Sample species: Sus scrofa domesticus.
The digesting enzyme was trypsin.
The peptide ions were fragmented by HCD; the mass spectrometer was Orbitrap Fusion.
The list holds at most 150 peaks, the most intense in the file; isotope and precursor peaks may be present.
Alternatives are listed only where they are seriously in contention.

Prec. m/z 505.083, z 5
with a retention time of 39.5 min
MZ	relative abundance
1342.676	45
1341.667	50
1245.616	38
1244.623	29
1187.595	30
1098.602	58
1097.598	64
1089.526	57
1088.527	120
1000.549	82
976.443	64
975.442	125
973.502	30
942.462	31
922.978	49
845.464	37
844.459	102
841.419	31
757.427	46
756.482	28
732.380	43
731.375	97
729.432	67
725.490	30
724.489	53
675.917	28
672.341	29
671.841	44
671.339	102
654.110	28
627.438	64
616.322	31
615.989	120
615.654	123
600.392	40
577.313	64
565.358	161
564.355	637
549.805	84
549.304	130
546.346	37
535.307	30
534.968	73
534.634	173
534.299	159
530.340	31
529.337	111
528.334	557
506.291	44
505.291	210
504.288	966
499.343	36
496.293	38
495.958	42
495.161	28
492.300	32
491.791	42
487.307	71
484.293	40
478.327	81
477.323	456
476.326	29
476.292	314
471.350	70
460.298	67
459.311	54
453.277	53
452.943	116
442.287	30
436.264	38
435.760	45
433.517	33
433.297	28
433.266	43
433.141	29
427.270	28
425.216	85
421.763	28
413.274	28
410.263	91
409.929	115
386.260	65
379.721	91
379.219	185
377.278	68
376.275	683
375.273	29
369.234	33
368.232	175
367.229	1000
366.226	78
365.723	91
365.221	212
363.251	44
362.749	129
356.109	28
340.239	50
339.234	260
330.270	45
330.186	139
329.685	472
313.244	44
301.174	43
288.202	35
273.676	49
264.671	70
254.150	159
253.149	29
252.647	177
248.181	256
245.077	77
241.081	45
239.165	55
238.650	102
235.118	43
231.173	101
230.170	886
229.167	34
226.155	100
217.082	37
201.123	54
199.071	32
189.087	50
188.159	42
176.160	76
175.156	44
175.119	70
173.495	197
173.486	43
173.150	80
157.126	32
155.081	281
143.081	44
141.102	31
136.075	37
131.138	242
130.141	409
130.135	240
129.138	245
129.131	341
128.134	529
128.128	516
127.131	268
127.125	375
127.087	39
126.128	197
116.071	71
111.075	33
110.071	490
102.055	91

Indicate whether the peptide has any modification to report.
Yes, the peptide carries a TMT 6/10/11-plex tag on the N-terminus, a TMT 6/10/11-plex tag on K7 and a TMT 6/10/11-plex tag on K16.

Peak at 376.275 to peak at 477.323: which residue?
Gap: 101.048 | Match: threonine (T) | Residue mass: 101.048

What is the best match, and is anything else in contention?
[+229.1629]-HHPGVLK[+229.1629]EEDEDISTK[+229.1629]
Certainty: high, 99%
Competing matches: none

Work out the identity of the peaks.
102.055 E immonium; 110.071 H immonium; 111.075 H immonium iso1; 126.128 reporter ion; 127.087 int. PG-CO; 127.125 reporter ion; 127.131 reporter ion; 128.128 reporter ion; 128.134 reporter ion; 129.131 reporter ion; 129.138 reporter ion; 130.135 reporter ion; 130.141 reporter ion; 131.138 reporter ion; 155.081 int. PG; 189.087 int. ST; 201.123 int. IS; 217.082 int. ED-CO; 230.170 whole tag; 231.173 whole tag iso1; 235.118 int. HP; 239.165 y2++; 245.077 int. ED; 252.647 b2++; 253.149 b2++ iso1; 254.150 int. PGV; 273.676 y3-H2O++; 301.174 b3++; 329.685 b4++; 330.186 b4++ iso1; 339.234 a1+; 340.239 a1+ iso1; 367.229 b1+; 368.232 b1+ iso1; 369.234 b1+ iso2; 376.275 y1+; 377.278 y1+ iso1; 379.219 b5++; 379.721 b5++ iso1; 409.929 b7+++; 410.263 b7+++ iso1; 435.760 b6++; 436.264 b6++ iso1; 452.943 b8+++; 453.277 b8+++ iso1; 459.311 y2-H2O+; 460.298 y2-NH3+; 471.350 int. LK[+229.1629]; 476.292 a2+; 477.323 y2+; 478.327 y2+ iso1; 487.307 int. K[+229.1629]E; 495.958 b9+++; 496.293 b9+++ iso1; 534.299 b10+++; 534.634 b10+++ iso1; 534.968 b10+++ iso2; 535.307 b10+++ iso3; 546.346 y3-H2O+; 564.355 y3+; 565.358 y3+ iso1; 577.313 b11+++; 600.392 int. LK[+229.1629]E; 615.654 b12+++; 615.989 b12+++ iso1; 616.322 b12+++ iso2; 627.438 int. GVLK[+229.1629]; 724.489 int. PGVLK[+229.1629]; 725.490 int. PGVLK[+229.1629] iso1; 729.432 a5+; 731.375 int. K[+229.1629]EED; 732.380 int. K[+229.1629]EED iso1; 757.427 b5+; 922.978 b12++; 1000.549 y14-H2O++

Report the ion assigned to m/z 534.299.
The ion b10+++ gives the peak at m/z 534.299; it corresponds to the first 10 residues (HHPGVLKEED), charge 3+.

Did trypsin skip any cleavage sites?
n = 1; after K7.

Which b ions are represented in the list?
b1, b2, b3, b4, b5, b6, b7, b8, b9, b10, b11 and b12.